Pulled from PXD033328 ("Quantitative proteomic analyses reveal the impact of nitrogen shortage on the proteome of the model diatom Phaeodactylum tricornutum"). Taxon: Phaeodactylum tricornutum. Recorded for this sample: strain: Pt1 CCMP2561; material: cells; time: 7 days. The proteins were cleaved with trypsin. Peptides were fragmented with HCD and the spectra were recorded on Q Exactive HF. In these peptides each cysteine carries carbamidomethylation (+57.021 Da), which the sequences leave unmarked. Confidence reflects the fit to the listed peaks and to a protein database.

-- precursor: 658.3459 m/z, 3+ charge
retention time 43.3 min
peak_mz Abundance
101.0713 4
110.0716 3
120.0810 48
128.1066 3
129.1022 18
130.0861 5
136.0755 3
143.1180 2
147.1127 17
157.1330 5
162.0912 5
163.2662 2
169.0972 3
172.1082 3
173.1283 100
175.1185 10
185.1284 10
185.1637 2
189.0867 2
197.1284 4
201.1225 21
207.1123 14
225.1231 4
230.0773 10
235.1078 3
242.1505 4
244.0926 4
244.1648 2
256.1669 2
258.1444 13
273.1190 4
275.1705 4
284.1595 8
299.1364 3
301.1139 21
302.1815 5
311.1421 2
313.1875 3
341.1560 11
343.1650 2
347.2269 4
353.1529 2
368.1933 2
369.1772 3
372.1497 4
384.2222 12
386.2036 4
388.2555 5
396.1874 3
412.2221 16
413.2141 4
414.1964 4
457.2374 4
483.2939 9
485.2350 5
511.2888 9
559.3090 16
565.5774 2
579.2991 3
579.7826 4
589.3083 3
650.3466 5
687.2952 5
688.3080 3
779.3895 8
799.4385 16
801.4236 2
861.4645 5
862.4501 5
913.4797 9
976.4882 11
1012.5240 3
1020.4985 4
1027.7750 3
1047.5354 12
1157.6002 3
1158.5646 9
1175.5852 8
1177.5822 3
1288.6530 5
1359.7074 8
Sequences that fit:
1) SLGGDAIAIQADSSKPDSIK (prob. 98%)
Theoretical neutral mass: 1972.0113 Da
Explained intensity: 49%
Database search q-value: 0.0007
Protein match: 3-oxoacyl-[acyl-carrier-protein] reductase (FABG, B7G1R8)
Taxon: Phaeodactylum tricornutum
Precursor neutral mass: 1972.016 Da
Stretches of unproven order: S1-L2, G4-I7, S13-K15, P16-D17, S18-I19
Assigned peaks:
m/z 147.11: y1 +K
m/z 347.23: y3 +SI
m/z 559.31: y5 +PD
m/z 861.46: y8 +SSK
m/z 976.49: y9 +D
m/z 1047.54: y10 +A
m/z 1175.59: y11 +Q
m/z 1288.65: y12 +I
m/z 1359.71: y13 +A
m/z 201.12: b2 +SL
m/z 258.14: b3 +G
m/z 129.10: y1-H2O
m/z 130.09: y1-NH3
m/z 1158.56: y11-NH3
m/z 579.30: y11-H2O++
m/z 579.78: y11-NH3++
m/z 173.13: a2
m/z 230.08: internal GGD
m/z 244.09: internal GDA
m/z 256.17: internal AIA
m/z 301.11: internal GGDA
m/z 313.19: internal AIQ
m/z 384.22: internal AIQA
m/z 101.07: imm. Q